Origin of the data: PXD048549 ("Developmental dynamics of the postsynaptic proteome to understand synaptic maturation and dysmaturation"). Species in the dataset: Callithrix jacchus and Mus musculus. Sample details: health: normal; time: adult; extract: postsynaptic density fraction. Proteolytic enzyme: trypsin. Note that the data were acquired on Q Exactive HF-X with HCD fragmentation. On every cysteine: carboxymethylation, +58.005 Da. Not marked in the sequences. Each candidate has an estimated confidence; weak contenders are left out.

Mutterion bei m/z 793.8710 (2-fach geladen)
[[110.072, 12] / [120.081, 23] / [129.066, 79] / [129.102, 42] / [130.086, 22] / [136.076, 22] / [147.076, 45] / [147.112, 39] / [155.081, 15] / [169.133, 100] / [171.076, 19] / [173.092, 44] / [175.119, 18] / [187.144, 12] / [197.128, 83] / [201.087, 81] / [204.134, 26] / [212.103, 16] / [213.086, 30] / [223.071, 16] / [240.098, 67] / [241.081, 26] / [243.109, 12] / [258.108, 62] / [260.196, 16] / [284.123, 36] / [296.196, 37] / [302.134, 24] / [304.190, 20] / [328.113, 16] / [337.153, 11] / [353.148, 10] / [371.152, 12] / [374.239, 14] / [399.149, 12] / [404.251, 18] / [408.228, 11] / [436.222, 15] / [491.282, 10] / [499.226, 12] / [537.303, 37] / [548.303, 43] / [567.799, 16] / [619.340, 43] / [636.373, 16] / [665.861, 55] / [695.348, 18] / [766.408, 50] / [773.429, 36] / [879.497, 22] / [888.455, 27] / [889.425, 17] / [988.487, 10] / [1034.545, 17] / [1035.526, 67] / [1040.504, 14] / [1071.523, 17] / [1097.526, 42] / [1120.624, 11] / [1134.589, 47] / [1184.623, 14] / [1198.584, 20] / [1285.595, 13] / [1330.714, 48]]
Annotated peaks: 120.081 -> imm(F), 129.102 -> y1-H2O, 130.086 -> y1-NH3, 147.112 -> y1, 173.092 -> a2, 201.087 -> b2, 204.134 -> y2, 284.123 -> b3-H2O, 302.134 -> b3, 371.152 -> b4-H2O, 404.251 -> y4, 491.282 -> y5, 548.303 -> y6, 619.340 -> y7, 766.408 -> y8, 879.497 -> y9, 1040.504 -> y10, 1097.526 -> y11, 1198.584 -> y12
Best match: AETSTGCLFAGSSLGK
Probability: 0.99
Other candidates: n/a
Modifications: only the fixed ones | Molecular formula: C66H107N17O26S | Calculated mass: 1585.7294 Da | Bonds covered: 13 of 15 | Residues the ladder does not order: A1-E2, S13-L14